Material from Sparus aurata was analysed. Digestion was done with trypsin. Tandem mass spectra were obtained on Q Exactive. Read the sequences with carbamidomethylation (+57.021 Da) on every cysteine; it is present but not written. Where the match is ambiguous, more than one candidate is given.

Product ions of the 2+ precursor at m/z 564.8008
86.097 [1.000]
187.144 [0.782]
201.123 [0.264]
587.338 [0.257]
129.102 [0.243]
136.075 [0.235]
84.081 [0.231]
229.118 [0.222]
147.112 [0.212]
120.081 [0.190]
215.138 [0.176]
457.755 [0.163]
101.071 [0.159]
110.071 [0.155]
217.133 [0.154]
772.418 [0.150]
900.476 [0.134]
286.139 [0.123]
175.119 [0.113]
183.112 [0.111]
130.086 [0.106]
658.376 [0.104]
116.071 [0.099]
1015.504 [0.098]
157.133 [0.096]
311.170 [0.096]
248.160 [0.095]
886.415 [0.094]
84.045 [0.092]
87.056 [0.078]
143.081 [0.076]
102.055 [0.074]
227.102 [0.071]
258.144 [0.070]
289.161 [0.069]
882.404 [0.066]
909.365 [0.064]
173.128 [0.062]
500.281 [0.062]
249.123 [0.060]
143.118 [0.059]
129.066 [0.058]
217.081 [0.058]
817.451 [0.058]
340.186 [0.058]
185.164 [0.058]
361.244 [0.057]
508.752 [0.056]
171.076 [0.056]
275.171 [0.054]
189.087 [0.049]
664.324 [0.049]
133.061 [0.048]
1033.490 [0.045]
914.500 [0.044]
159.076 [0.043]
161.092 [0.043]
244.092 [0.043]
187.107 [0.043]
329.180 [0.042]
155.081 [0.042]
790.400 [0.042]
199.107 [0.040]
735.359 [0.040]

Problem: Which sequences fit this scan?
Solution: LDGANAPELTK (0.99)

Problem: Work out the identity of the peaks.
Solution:
y1: 147.11
y2: 248.16
y3: 361.24
y5: 587.34
y6: 658.38
y7: 772.42
y9: 900.48
y10: 1015.50
b2: 229.12
b3: 286.14
y1-H2O: 129.10
y1-NH3: 130.09
a2: 201.12
a3: 258.14
internal DGA: 244.09
internal PEL: 340.19
imm(E-H2O): 84.05
imm(K-NH3): 84.08
imm(L/I): 86.10
imm(N): 87.06
imm(E): 102.06

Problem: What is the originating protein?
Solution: Glutaredoxin 3 (GLRX3, A0A671W679), residues 20 to 30.

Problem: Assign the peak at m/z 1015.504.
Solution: m/z 1015.504, ion y10, the last 10 residues (DGANAPELTK), charge 1+.

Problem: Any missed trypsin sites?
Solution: No missed sites.

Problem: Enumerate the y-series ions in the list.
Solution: y1, y2, y3, y5, y6, y7, y9 and y10.